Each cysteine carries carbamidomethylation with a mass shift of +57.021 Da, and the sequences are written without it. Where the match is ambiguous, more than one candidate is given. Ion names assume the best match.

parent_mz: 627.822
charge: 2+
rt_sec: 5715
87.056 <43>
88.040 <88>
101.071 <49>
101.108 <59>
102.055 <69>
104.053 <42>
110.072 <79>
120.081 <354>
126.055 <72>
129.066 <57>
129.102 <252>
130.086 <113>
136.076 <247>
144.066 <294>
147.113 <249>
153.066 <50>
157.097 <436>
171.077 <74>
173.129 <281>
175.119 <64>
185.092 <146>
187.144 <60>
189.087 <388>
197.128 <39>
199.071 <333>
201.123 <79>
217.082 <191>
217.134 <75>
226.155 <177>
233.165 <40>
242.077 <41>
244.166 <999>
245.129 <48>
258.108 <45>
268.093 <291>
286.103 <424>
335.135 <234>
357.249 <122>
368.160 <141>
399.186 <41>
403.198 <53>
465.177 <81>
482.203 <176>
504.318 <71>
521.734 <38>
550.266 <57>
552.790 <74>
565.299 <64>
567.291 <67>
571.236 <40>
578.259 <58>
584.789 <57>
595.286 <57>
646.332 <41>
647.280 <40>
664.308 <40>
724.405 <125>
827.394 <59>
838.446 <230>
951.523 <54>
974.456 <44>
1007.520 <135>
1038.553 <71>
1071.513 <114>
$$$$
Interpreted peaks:
y(1) +K: 147.11
y(2) +P: 244.17
y(3) +I: 357.25
y(4) +F: 504.32
y(6) +GY: 724.41
y(7) +N: 838.45
y(8) +L: 951.52
y(9) +S: 1038.55
b(2) +DT: 217.08
y(1)-H2O: 129.10
y(1)-NH3: 130.09
y(2)-H2O: 226.16
b(2)-H2O: 199.07
b(3)-H2O: 286.10
b(4)-H2O: 399.19
b(6)-NH3: 571.24
a(1): 88.04
a(2): 189.09
internal-SL-CO: 173.13
internal-SL: 201.12
internal-NGY: 335.14
internal-GYF: 368.16
internal-NGYF: 482.20
imm N: 87.06
imm K: 101.11
imm F: 120.08
imm Y: 136.08
Peptide candidates:
  DTSLNGYFIPK (confidence 99%)
Modifications: none; Elemental formula: C58H87N13O18; Monoisotopic mass: 1253.6292 Da; Bond coverage: 8 of 10; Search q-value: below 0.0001; Residues the ladder does not order: D1-T2, G6-Y7

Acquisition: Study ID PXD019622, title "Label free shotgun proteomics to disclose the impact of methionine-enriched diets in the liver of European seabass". Species: Dicentrarchus labrax. Recorded for this sample: material: liver; time: 85 days of feeding. Peptides were produced with trypsin as the protease. The spectra were recorded on Q Exactive.